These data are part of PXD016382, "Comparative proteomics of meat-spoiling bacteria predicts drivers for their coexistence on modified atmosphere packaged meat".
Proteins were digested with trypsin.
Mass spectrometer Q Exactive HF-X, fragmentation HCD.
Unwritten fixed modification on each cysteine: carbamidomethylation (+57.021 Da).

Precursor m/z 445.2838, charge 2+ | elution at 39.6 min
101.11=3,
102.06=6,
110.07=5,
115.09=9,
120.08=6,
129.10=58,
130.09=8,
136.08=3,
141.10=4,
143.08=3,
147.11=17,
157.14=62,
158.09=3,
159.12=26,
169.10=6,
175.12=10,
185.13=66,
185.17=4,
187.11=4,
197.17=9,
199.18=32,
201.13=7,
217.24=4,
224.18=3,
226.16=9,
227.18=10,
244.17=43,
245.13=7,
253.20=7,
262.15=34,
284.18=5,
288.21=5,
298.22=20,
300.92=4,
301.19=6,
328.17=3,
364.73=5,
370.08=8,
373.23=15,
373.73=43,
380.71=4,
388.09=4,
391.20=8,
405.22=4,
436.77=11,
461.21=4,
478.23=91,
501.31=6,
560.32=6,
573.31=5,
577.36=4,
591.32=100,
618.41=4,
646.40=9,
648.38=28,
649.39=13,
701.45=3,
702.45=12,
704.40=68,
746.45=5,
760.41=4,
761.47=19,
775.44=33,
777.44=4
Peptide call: KLFSGLPK
Confidence: good
Lower-ranked matches: none in contention
Chemical formula: C43H72N10O10
Error: +11.0 ppm
Cleavages seen: 5 of 7
Protein's organism: Carnobacterium maltaromaticum
Observed mass: 888.553 Da
Order taken from the database: S4-L6
Peak assignments: a1 at 101.11 | immonium F at 120.08 | y1-H2O at 129.10 | y1-NH3 at 130.09 | y1 at 147.11 | b2-H2O at 224.18 | y2-H2O at 226.16 | y2 at 244.17 | precursor-NH3^2 at 436.77 | y5 at 501.31 | a6 at 618.41 | b6 at 646.40 | y6 at 648.38 | y7 at 761.47